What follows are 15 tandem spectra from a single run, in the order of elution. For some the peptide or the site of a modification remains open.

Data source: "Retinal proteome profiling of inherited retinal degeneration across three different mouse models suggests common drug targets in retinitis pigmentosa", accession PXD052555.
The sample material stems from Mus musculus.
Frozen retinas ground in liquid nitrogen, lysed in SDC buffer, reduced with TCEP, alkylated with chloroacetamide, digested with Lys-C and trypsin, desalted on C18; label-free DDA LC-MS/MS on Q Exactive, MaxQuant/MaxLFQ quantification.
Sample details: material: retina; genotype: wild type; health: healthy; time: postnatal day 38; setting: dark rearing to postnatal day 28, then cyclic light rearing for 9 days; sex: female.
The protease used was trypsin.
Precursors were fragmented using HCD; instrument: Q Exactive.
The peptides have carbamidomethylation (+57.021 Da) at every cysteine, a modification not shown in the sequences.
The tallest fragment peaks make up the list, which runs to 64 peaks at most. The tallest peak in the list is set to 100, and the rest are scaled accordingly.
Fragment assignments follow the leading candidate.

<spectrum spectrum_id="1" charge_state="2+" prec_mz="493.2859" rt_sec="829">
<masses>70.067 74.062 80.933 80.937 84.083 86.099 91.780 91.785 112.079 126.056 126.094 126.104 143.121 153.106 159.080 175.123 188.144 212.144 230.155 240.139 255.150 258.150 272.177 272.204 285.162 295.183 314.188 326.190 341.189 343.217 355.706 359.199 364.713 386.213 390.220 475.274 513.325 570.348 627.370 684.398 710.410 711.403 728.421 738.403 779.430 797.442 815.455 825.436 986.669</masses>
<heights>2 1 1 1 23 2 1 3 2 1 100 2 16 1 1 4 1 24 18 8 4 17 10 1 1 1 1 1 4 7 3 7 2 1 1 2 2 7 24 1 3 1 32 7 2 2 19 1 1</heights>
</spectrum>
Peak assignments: 70.07 is imm P; 86.10 is imm L/I; 255.15 is y2-NH3; 314.19 is b6++; 341.19 is y3-H2O; 355.71 is y6-H2O++; 359.20 is y3; 364.71 is y6++; 513.33 is internal-SLRR; 570.35 is b5; 627.37 is b6; 710.41 is y6-H2O; 711.40 is y6-NH3; 728.42 is y6
ID: GSLRRGSPR
Confidence in the match: medium

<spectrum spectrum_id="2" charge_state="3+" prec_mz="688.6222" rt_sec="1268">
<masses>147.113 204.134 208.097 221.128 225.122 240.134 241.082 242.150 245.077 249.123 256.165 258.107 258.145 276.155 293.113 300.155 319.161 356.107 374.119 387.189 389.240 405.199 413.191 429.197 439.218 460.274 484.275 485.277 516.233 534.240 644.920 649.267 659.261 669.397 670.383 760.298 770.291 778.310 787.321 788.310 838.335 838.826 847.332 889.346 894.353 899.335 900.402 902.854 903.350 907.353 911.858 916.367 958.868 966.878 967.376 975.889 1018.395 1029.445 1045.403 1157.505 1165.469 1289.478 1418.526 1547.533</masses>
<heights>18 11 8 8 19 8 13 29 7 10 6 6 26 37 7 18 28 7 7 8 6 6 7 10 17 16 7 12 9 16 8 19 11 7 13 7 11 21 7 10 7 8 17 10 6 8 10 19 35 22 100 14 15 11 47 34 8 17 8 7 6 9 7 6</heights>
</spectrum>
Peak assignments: 147.11 is y1; 225.12 is b2-NH3; 242.15 is b2; 245.08 is internal-ED; 258.11 is internal-QE; 258.15 is y2-H2O; 276.16 is y2; 356.11 is internal-EDE-H2O; 374.12 is internal-EDE; 387.19 is y3-H2O; 405.20 is y3; 516.23 is y4-H2O; 534.24 is y4; 649.27 is y5; 760.30 is y6-H2O; 778.31 is y6; 838.34 is y13-H2O++; 838.83 is y13-NH3++; 847.33 is y13++; 889.35 is y7-H2O; 900.40 is b7; 902.85 is y14-H2O++; 903.35 is y14-NH3++; 907.35 is y7; 911.86 is y14++; 966.88 is y15-H2O++; 967.38 is y15-NH3++; 975.89 is y15++; 1029.45 is b8; 1157.51 is b9
ID: IQEEREDEQEEDEEEK
Confidence in the match: high

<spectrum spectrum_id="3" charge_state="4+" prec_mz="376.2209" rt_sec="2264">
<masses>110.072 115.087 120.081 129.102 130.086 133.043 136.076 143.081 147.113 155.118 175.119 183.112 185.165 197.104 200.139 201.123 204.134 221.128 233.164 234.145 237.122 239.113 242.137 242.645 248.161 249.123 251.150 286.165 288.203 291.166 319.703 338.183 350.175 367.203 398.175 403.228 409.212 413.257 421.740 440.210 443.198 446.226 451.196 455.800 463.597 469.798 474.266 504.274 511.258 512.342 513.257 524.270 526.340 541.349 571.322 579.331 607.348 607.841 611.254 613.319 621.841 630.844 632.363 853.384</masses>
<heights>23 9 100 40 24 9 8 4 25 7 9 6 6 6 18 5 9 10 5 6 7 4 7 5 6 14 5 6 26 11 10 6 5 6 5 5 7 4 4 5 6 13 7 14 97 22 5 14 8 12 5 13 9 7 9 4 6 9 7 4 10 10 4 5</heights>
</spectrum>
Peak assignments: 129.10 is y1-H2O; 130.09 is y1-NH3; 133.04 is imm C(cam); 147.11 is y1; 204.13 is y2; 291.17 is y3; 451.20 is y4; 463.60 is y13+++; 469.80 is b9++; 526.34 is b10++; 579.33 is y11-H2O++
ID: IGRLVTRAAICSGK
Confidence in the match: fairly high

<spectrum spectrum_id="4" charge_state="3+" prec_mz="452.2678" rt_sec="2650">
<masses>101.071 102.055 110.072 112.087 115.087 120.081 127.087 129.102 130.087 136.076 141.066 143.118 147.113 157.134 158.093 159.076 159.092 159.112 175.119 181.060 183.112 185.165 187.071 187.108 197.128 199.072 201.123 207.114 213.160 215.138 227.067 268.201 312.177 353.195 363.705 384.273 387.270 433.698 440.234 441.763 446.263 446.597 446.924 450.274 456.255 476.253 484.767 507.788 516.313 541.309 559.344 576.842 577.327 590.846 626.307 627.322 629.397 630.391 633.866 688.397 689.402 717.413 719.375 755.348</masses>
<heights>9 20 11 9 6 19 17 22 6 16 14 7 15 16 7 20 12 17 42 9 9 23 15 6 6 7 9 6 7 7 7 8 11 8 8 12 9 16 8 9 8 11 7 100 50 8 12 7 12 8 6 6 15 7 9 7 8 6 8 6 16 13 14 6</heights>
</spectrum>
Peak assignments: 102.06 is imm E; 112.09 is imm R-NH3; 157.13 is a2; 158.09 is y1-NH3; 175.12 is y1; 185.17 is internal-LV-CO; 213.16 is internal-LV; 363.71 is b6++; 387.27 is y3; 441.76 is y7-NH3++; 446.26 is parent-H2O+++; 446.60 is parent-NH3+++; 450.27 is y7++; 456.26 is b4; 476.25 is b8-NH3++; 484.77 is b8++; 507.79 is y8++; 516.31 is y4; 541.31 is b9++; 577.33 is y9-NH3++; 590.85 is b10++; 629.40 is y5; 633.87 is y10-NH3++
ID: ALRDNRIELVR
Confidence in the match: high

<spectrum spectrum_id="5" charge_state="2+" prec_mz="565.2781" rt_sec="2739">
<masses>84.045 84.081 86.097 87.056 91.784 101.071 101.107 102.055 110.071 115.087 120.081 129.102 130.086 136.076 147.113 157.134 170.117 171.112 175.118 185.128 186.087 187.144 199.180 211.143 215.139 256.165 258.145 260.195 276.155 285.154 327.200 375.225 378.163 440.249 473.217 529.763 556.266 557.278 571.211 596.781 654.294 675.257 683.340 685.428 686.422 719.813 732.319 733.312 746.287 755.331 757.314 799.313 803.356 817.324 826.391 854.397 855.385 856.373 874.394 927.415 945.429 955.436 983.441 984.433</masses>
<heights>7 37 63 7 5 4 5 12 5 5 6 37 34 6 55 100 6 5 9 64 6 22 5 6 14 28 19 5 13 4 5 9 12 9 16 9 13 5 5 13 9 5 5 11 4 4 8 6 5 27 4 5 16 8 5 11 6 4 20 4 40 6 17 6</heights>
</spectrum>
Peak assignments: 84.05 is imm E-H2O; 86.10 is imm L/I; 87.06 is imm N; 102.06 is imm E; 157.13 is a2; 175.12 is y1; 185.13 is b2; 186.09 is internal-AN; 256.17 is b3; 473.22 is y8++; 556.27 is parent-H2O++; 826.39 is b8; 856.37 is y7-H2O; 874.39 is y7; 927.42 is y8-H2O; 945.43 is y8; 955.44 is b9
ID: IAANEETPER
Confidence in the match: medium

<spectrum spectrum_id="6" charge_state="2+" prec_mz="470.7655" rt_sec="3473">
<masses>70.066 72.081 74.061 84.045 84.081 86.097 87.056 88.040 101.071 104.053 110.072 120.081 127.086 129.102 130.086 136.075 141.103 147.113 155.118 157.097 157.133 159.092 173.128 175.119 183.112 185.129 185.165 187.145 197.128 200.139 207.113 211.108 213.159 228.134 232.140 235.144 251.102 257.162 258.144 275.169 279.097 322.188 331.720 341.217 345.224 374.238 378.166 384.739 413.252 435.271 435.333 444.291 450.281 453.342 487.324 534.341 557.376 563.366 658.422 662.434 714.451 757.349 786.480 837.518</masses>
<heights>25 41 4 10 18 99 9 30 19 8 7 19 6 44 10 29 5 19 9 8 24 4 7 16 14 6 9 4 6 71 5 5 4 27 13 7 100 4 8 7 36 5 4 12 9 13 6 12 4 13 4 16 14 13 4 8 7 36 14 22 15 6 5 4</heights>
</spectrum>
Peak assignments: 72.08 is imm V; 84.08 is imm K-NH3; 86.10 is imm L/I; 88.04 is a1; 120.08 is imm F; 129.10 is y1-H2O; 130.09 is y1-NH3; 136.08 is imm Y; 147.11 is y1; 185.17 is internal-VL-CO; 213.16 is internal-VL; 251.10 is a2; 279.10 is b2; 331.72 is y5++; 378.17 is b3; 413.25 is y6++; 450.28 is y3; 563.37 is y4; 662.43 is y5
ID: DYVLFRK
Confidence in the match: high

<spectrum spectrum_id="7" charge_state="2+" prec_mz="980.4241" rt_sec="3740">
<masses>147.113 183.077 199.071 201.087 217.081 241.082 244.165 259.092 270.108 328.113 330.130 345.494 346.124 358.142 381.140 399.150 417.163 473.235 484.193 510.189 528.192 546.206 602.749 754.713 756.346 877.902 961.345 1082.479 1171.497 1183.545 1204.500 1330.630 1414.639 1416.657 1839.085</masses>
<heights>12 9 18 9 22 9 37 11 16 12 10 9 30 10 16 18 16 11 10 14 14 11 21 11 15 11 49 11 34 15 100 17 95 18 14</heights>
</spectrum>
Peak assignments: 147.11 is y1; 183.08 is b2-H2O; 199.07 is internal-SE-H2O; 201.09 is b2; 217.08 is internal-SE; 241.08 is internal-EE-H2O; 244.17 is y2; 259.09 is internal-EE; 270.11 is b3-H2O; 328.11 is internal-SEE-H2O; 346.12 is internal-SEE; 358.14 is internal-PME; 399.15 is b4-H2O; 417.16 is b4; 528.19 is b5-H2O; 546.21 is b5; 602.75 is y10++; 756.35 is b7; 1204.50 is y10; 1414.64 is y12
ID: EASEEPLPMETEEEDPK
Confidence in the match: fairly high

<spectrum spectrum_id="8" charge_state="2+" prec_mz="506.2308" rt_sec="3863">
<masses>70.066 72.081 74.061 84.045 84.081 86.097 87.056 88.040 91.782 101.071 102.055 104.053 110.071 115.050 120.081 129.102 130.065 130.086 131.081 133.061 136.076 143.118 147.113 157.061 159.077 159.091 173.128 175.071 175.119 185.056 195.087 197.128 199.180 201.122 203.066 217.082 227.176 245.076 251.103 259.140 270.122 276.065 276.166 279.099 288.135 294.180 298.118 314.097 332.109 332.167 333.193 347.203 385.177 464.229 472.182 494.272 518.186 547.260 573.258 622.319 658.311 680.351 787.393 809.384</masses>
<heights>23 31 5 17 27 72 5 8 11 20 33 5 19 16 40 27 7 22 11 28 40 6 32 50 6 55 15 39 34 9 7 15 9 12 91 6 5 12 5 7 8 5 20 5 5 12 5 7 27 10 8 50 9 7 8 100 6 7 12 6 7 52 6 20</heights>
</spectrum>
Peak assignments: 74.06 is imm T; 84.05 is imm E-H2O; 88.04 is imm D; 102.06 is imm E; 120.08 is imm F; 159.09 is imm W; 175.07 is a2; 175.12 is y1; 185.06 is b2-H2O; 203.07 is b2; 217.08 is internal-DE-CO; 245.08 is internal-DE; 259.14 is y2-NH3; 276.17 is y2; 314.10 is b3-H2O; 332.11 is b3; 332.17 is y5-NH3++; 347.20 is y3; 494.27 is y4; 518.19 is b4; 680.35 is y5
ID: SDEWFATR
Confidence in the match: high

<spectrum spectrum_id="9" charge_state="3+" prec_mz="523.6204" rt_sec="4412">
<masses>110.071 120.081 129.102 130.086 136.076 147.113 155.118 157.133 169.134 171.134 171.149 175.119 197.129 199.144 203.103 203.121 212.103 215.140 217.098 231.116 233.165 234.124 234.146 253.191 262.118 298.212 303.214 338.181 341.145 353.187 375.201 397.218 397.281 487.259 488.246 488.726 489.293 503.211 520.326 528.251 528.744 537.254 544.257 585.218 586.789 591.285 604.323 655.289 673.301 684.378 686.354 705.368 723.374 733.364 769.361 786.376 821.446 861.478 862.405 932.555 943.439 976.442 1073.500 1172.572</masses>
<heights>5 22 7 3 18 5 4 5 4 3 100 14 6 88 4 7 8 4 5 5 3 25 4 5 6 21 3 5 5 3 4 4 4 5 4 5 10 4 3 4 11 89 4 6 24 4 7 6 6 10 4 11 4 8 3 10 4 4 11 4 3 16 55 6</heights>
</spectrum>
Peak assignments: 169.13 is internal-VP-CO; 171.15 is a2; 175.12 is y1; 197.13 is internal-VP; 199.14 is b2; 212.10 is internal-PN; 298.21 is b3; 303.21 is y2; 341.15 is internal-PNE; 397.28 is b4; 488.73 is y7++; 489.29 is y3; 528.25 is y8-H2O++; 528.74 is y8-NH3++; 537.25 is y8++; 585.22 is internal-PNEED; 586.79 is y9++; 604.32 is y4; 733.36 is y5; 862.41 is y6; 976.44 is y7; 1073.50 is y8; 1172.57 is y9
ID: VVVVVPNEEDWKR
Confidence in the match: high

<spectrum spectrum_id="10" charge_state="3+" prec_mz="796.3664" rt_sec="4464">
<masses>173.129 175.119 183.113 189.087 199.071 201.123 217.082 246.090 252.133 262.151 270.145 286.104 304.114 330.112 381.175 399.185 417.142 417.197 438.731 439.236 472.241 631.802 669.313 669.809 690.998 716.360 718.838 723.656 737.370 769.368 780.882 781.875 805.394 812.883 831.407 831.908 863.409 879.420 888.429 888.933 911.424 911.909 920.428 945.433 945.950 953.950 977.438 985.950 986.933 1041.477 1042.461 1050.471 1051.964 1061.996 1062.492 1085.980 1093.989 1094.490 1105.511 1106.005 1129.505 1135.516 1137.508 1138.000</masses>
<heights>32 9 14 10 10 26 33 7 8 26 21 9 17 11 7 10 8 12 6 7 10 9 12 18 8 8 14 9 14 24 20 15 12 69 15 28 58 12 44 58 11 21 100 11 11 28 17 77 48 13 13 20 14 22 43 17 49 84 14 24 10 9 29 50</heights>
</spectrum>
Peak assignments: 173.13 is a2; 175.12 is y1; 183.11 is b2-H2O; 189.09 is internal-TS; 199.07 is internal-SE-H2O; 201.12 is b2; 217.08 is internal-SE; 246.09 is internal-MN; 262.15 is y2; 270.15 is b3-H2O; 286.10 is internal-SSE-H2O; 304.11 is internal-SSE; 399.19 is b4-H2O; 417.20 is b4; 669.31 is y11++; 669.81 is y11++ isotope; 716.36 is y6-CH4SO; 718.84 is y12++; 737.37 is y13-CH4SO++; 769.37 is y13++; 780.88 is y14-CH4SO++; 812.88 is y14++; 831.41 is y15-CH4SO++; 831.91 is y15-CH4SO++ isotope; 863.41 is y15++; 888.43 is y16-CH4SO++; 888.93 is y16-CH4SO++ isotope; 911.42 is y16-H2O++; 911.91 is y16-NH3++; 920.43 is y16++; 953.95 is y17-CH4SO++; 977.44 is y17-NH3++; 985.95 is y17++; 1041.48 is y18-H2O++; 1050.47 is b10; 1093.99 is y19++; 1094.49 is y19++ isotope; 1137.51 is y20++; 1138.00 is y20++ isotope
ID: LSSEMNTSTVNSAREELM(+15.99)ESR
Confidence in the match: high

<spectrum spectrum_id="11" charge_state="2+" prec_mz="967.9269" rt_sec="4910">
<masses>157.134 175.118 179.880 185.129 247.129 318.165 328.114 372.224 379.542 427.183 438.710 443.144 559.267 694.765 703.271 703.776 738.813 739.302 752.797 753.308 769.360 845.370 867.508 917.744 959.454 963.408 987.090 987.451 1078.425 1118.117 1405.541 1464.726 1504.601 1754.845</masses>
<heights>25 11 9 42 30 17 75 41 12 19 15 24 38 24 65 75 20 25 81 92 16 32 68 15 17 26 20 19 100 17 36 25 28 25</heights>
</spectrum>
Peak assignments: 247.13 is y2; 318.17 is y3; 328.11 is internal-DPD; 427.18 is internal-PDDV; 559.27 is b4; 694.77 is b11-NH3++; 703.27 is b11++; 703.78 is b11++ isotope; 752.80 is b12++; 963.41 is b7; 1078.43 is b8; 1405.54 is b11; 1504.60 is b12
ID: CRLEQM(+15.99)EDPDDVIALD
Confidence in the match: fairly high

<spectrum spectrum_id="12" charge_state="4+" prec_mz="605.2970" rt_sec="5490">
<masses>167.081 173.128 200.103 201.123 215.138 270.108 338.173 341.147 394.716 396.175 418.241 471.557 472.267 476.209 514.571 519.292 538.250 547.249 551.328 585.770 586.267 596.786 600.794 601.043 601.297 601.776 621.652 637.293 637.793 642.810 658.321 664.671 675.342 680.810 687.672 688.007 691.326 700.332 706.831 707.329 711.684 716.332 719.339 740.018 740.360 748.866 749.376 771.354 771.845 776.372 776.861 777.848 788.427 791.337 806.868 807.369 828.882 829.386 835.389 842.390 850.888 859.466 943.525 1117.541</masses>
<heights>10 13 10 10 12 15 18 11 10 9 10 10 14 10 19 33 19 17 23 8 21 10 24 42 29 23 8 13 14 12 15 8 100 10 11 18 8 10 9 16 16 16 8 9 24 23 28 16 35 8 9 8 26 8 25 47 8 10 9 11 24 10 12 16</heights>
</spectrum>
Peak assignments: 200.10 is b2; 270.11 is b3-NH3; 338.17 is y6++; 341.15 is b4-NH3; 394.72 is y7++; 396.18 is b8-H2O++; 418.24 is y3; 585.77 is b11-H2O++; 586.27 is b11-NH3++; 600.79 is parent-H2O++++; 601.04 is parent-NH3++++; 601.30 is parent-NH3++++ isotope; 642.81 is b12-NH3++; 658.32 is y6-NH3; 675.34 is y6; 687.67 is y18+++; 688.01 is y18+++ isotope; 706.83 is b13-H2O++; 707.33 is b13-NH3++; 740.36 is y20+++; 748.87 is y13++; 771.35 is b14-H2O++; 771.85 is b14-NH3++; 788.43 is y7; 791.34 is b8-H2O; 806.87 is b15-H2O++; 807.37 is b15-NH3++; 859.47 is y8; 1117.54 is y10
ID: QASAAENHIHELEEALAGERDK
Confidence in the match: fairly high

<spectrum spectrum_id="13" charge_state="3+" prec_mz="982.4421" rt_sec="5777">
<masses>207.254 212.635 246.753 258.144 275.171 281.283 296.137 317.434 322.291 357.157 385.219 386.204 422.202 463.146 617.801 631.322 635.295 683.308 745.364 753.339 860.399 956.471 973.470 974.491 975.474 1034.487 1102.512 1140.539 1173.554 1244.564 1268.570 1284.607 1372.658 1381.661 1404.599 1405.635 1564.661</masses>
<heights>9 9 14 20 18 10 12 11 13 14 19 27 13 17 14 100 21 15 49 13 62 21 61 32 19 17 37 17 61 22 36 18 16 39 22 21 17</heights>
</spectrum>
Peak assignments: 258.14 is y2-NH3; 275.17 is y2; 296.14 is b3; 357.16 is internal-PMQ; 385.22 is y3-H2O; 386.20 is y3-NH3; 631.32 is y5; 745.36 is y6; 860.40 is y7; 973.47 is y8; 1102.51 is y9; 1173.55 is y10; 1268.57 is b13; 1381.66 is b14; 1404.60 is y12; 1564.66 is y13
ID: ASHLGSELGGTEELCCAAELDNPMQQK
Confidence in the match: fairly high

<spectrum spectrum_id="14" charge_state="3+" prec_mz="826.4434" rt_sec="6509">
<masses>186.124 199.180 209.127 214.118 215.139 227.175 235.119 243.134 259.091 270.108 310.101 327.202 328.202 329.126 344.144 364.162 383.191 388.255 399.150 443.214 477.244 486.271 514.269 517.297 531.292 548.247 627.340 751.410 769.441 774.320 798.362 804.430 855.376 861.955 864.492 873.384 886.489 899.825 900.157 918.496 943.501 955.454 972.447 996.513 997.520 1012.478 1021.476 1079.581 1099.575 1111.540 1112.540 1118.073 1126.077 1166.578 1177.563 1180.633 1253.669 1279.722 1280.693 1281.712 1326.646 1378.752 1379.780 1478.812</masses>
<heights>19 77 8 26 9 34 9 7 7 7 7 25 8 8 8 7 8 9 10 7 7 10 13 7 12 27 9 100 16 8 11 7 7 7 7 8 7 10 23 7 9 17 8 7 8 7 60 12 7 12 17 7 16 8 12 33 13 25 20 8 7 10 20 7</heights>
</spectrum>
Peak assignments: 199.18 is a2; 227.18 is b2; 344.14 is internal-DEV; 364.16 is internal-PHE; 388.26 is y3; 443.21 is internal-DEVV; 477.24 is internal-IPHE; 517.30 is y4; 531.29 is y9-H2O++; 751.41 is y6; 864.49 is y7; 1079.58 is y9; 1126.08 is y20++; 1180.63 is y10; 1378.75 is y12
ID: LIEESAIDEVVVTNTIPHEIQK
Confidence in the match: fairly high

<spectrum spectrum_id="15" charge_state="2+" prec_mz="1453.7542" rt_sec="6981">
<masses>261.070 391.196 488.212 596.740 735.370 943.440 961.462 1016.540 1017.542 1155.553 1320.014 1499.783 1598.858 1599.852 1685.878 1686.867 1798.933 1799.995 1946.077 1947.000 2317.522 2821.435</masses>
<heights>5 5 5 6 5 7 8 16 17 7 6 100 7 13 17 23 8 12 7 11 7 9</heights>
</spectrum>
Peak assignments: 391.20 is b4; 943.44 is b9-H2O; 961.46 is b9; 1016.54 is y10; 1017.54 is y10 isotope; 1499.78 is y14; 1598.86 is y15; 1599.85 is y15 isotope; 1685.88 is y16; 1686.87 is y16 isotope; 1946.08 is y18
ID: GLYGINEDVFLSVPCILGQNGISDVVK
Confidence in the match: low